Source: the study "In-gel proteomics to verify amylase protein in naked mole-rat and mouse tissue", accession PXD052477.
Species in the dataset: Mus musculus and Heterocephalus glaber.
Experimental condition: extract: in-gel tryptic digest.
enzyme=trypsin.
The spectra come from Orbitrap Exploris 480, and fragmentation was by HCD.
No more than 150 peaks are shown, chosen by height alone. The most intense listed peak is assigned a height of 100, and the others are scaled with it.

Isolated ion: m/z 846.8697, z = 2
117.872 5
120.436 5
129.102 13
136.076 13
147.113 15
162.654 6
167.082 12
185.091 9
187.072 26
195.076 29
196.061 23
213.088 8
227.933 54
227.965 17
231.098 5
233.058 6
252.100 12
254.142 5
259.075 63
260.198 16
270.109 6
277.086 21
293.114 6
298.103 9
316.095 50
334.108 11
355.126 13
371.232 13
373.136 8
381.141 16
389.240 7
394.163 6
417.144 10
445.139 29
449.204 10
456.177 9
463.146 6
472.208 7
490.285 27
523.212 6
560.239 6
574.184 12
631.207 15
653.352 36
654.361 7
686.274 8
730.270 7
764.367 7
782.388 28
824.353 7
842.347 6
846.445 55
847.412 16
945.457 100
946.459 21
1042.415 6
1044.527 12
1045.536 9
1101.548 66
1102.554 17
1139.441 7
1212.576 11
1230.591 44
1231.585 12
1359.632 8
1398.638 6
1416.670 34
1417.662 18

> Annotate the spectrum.
147.113 (y1 +K), 260.198 (y2 +I), 389.240 (y3 +E), 490.285 (y4 +T), 653.352 (y5 +Y), 782.388 (y6 +E), 945.457 (y7 +Y), 1044.527 (y8 +V), 1101.548 (y9 +G), 1230.591 (y10 +E), 1359.632 (y11 +E), 277.086 (b2 +EM[+15.9949]), 334.108 (b3 +G), 463.146 (b4 +E), 129.102 (y1-H2O), 371.232 (y3-H2O), 1212.576 (y10-H2O), 1398.638 (y12-H2O), 213.088 (b2-CH4SO), 259.075 (b2-H2O), 270.109 (b3-CH4SO), 316.095 (b3-H2O), 445.139 (b4-H2O), 574.184 (b5-H2O), 631.207 (b6-H2O), 730.270 (b7-H2O), 187.072 (int(GE)), 231.098 (int(TE)), 293.114 (int(YE)), 373.136 (int(GEEG)), 394.163 (int(EYT)), 449.204 (int(EGVY)), 456.177 (int(YEY)), 136.076 (imm. Y), 654.361 (y5 isotope), 946.459 (y7 isotope), 1045.536 (y8 isotope), 1102.554 (y9 isotope), 1231.585 (y10 isotope)

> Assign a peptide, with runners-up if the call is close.
EM[+15.9949]GEEGVYEYTEIK (secure, 99%)

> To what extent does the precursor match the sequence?
From the calculated m/z, 846.8691, an error of +0.7 ppm follows.

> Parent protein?
aldehyde dehydrogenase (NAD(+)) (GW7_02633, G5BLW4, Heterocephalus glaber), residues 457 to 470.

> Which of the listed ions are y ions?
y1, y2, y3, y4, y5, y6, y7, y8, y9, y10 and y11.